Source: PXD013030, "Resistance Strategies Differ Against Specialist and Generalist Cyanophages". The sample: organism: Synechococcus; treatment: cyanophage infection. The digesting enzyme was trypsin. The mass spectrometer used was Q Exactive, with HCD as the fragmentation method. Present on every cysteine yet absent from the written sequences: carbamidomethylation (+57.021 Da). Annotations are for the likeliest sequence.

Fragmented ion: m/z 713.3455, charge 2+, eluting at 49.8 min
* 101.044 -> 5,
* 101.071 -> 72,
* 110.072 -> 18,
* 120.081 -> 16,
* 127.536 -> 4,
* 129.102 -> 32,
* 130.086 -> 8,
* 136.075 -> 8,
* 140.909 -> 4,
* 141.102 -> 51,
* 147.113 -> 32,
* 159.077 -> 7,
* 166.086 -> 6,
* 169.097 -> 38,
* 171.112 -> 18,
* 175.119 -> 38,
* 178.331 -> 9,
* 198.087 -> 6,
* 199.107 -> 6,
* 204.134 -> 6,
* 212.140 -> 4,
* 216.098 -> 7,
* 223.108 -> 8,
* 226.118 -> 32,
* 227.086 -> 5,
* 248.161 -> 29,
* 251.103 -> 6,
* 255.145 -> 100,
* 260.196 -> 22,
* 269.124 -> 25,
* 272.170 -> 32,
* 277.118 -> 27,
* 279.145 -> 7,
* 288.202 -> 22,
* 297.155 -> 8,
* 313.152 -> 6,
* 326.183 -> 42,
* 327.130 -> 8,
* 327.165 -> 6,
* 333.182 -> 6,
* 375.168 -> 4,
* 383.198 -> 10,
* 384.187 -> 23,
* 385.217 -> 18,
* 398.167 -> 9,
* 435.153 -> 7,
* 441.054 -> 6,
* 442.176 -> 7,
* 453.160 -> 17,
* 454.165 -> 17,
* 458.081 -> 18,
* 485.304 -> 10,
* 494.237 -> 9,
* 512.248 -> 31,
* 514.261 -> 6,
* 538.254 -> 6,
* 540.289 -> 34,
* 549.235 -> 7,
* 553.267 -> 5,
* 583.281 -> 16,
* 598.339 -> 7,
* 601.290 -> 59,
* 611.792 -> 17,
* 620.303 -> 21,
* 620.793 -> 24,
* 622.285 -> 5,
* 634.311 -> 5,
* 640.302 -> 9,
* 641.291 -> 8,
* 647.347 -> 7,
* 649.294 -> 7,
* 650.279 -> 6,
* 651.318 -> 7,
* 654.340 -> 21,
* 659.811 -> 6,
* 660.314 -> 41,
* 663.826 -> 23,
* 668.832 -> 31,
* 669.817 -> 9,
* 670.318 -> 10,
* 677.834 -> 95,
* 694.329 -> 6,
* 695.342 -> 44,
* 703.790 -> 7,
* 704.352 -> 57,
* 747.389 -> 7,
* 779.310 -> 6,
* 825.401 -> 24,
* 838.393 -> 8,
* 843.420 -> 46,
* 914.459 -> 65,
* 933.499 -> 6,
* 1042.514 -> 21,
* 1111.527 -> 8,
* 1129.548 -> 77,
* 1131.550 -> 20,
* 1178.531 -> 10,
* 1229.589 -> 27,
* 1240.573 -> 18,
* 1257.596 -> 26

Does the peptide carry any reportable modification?
The answer is no.

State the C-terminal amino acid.
Lysine, written K.

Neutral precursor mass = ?
Subtract 1.00728 from the m/z and multiply the result by 2: 1424.676 Da.

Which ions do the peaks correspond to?
y1: 147.113
y2: 248.161
y3: 385.217
y4: 514.261
y5: 601.290
y7: 843.420
y8: 914.459
y9: 1042.514
y10: 1129.548
y11: 1257.596
y12^2: 677.834
b2: 169.097
b3: 297.155
b4: 384.187
b5: 512.248
b6: 583.281
b8: 825.401
b11: 1178.531
b12^2: 640.302
y1-H2O: 129.102
y1-NH3: 130.086
y10-H2O: 1111.527
y11-NH3: 1240.573
y11-H2O^2: 620.303
y11-NH3^2: 620.793
y12-H2O^2: 668.832
b3-H2O: 279.145
b5-H2O: 494.237
a2: 141.102
parent-H2O^2: 704.352
int. QS-H2O: 198.087
int. QS: 216.098
int. PQ: 226.118
int. PQS: 313.152
int. PQSQAE: 641.291
immonium Q: 101.071
immonium H: 110.072

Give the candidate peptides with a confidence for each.
APQSQAEISEHTK
P(correct): 0.90
Other contenders: -

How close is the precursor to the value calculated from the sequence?
Taking 713.3521 as the calculated m/z, the error equals -9.2 ppm.

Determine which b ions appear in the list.
b2, b3, b4, b5, b6, b8, b11 and b12.